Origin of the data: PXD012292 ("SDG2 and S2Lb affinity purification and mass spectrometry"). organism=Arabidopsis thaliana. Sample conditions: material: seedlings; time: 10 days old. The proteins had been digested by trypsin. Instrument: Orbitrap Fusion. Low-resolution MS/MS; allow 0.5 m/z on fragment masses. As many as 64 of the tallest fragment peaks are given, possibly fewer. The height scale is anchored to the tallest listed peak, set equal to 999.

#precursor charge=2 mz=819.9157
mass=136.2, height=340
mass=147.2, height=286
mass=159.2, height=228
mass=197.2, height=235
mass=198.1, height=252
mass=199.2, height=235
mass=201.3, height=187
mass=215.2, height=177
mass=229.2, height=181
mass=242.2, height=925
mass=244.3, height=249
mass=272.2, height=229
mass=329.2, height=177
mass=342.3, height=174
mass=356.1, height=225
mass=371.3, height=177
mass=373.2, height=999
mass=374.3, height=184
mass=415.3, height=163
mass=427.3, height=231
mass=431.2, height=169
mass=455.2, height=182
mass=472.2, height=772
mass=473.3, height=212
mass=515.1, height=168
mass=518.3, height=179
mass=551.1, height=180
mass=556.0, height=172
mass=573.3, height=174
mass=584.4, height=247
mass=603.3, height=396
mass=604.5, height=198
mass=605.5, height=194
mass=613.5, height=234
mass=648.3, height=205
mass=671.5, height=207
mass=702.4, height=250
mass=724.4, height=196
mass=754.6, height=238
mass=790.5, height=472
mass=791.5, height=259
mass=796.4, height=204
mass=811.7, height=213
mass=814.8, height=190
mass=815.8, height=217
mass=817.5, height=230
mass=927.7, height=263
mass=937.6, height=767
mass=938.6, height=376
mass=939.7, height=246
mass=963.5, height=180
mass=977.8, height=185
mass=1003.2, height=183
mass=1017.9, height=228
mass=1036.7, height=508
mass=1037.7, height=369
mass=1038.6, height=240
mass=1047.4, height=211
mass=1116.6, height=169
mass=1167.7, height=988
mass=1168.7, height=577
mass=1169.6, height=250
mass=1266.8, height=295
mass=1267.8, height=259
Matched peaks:
147.2 → y1
242.2 → b2
272.2 → y3-17
356.1 → b3-17
373.2 → b3
374.3 → b3 M+1
455.2 → b4-17
472.2 → b4
473.3 → b4 M+1
584.4 → y11^2
603.3 → b5
702.4 → b6
790.5 → y8
791.5 → y8 M+1
937.6 → y9
938.6 → y9 M+1
1036.7 → y10
1037.7 → y10 M+1
1167.7 → y11
1168.7 → y11 M+1
1266.8 → y12
1267.8 → y12 M+1
Candidates:
#1 [Delta:H(2)C(2)]-TNMVMVFGEITTAAK - fairly confident
Calculated monoisotopic mass: 1637.8157 Da | Observed mass: 1637.817 Da | Order not fixed by the main ion series: T1-N2, G8-A14